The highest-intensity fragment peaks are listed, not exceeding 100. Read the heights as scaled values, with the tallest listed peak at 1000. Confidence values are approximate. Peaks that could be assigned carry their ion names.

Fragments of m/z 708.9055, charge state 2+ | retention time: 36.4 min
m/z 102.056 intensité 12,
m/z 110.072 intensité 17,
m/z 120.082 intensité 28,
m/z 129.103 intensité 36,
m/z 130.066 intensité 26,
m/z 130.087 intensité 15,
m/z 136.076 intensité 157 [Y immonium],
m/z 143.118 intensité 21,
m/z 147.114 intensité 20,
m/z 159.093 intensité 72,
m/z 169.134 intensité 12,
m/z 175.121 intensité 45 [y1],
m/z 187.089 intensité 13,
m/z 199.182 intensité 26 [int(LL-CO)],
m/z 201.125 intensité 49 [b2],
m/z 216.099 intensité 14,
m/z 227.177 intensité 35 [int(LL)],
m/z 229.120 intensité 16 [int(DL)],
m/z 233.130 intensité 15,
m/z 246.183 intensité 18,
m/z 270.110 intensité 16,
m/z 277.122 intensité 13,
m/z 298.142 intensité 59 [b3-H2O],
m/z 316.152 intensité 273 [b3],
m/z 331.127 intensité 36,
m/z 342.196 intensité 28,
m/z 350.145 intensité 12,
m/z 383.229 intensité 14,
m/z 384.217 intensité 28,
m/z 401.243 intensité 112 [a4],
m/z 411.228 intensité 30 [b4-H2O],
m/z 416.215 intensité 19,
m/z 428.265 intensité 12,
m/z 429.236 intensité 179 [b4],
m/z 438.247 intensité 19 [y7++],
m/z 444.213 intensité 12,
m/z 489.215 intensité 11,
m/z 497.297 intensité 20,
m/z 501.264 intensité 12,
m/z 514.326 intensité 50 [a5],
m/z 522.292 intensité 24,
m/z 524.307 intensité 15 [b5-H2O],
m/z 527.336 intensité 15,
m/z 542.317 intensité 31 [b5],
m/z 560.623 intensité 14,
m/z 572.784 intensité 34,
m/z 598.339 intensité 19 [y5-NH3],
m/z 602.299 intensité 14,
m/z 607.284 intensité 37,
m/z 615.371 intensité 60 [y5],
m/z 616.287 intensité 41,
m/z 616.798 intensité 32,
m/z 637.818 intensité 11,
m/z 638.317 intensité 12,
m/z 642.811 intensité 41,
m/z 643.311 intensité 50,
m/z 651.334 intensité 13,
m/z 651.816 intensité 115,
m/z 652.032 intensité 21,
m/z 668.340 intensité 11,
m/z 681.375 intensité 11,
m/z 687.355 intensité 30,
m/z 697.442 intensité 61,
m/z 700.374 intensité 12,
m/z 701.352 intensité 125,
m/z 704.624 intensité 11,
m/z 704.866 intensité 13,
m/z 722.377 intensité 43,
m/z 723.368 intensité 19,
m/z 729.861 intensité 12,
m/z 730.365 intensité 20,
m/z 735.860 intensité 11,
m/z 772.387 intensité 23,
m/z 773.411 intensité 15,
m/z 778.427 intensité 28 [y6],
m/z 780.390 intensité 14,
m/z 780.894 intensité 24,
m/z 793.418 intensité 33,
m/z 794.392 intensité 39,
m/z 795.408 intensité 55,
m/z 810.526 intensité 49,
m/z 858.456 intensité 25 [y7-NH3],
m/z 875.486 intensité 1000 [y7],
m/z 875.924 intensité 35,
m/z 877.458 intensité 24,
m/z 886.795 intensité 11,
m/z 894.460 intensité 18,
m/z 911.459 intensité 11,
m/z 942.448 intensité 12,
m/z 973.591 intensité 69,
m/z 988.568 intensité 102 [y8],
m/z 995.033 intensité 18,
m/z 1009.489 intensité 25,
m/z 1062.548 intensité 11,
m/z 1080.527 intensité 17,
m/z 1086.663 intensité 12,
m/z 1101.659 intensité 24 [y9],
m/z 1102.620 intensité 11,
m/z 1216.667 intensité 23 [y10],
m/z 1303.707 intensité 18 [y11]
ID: LSDLLPYPMIVR
Confidence: 0.99
Could also be: none found
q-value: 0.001; Measured neutral mass: 1415.796 Da
Another precursor seems to contribute: AGGRIPENPHDSAVWYADTAAEFEVK, charge 4, m/z 708.34; its peaks: 147.114 y1, 246.183 y2, 522.292 y4, 651.334 y5, 681.375 b7, 722.377 y6, 793.418 y7, 894.460 y8, 1009.489 y9, 1080.527 y10

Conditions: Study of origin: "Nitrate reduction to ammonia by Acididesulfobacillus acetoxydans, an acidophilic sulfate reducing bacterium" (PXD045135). The sample was sourced from Acididesulfobacillus acetoxydans. Experimental condition: strain: DSM 29876; material: cells; medium: anoxic basal medium with glycerol and yeast extract; time: mid-exponential phase; treatment: nitrate as electron acceptor (20 mM nitrate). Digestion enzyme: trypsin. Note that the data were acquired on Orbitrap Exploris 480 with HCD fragmentation.